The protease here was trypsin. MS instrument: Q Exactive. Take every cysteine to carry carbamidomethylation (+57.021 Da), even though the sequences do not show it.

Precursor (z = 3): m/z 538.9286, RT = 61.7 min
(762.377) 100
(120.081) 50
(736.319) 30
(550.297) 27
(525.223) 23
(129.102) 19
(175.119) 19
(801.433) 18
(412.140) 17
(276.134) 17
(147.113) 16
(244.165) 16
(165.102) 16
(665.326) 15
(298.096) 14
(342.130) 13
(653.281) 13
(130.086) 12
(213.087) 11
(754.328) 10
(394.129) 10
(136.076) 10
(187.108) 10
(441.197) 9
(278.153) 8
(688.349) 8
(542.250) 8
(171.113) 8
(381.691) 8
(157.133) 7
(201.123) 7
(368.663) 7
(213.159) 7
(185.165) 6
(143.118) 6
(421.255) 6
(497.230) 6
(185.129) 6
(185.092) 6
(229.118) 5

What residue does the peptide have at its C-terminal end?
R (arginine).

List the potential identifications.
1. HCNLQTVPDEVFR (almost certain)

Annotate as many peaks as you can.
120.08 imm F
175.12 y1
185.09 PD-CO internal
201.12 TV internal
213.09 PD internal
229.12 EV internal
298.10 b2
342.13 PDE internal
368.66 b6-H2O^2+
381.69 y6^2+
394.13 b3-H2O
412.14 b3
421.26 y3
441.20 VPDE internal
497.23 a4
525.22 b4
550.30 y4
653.28 b5
665.33 y5
736.32 b6-H2O
754.33 b6
762.38 y6

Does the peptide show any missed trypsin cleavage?
Missed sites: 0.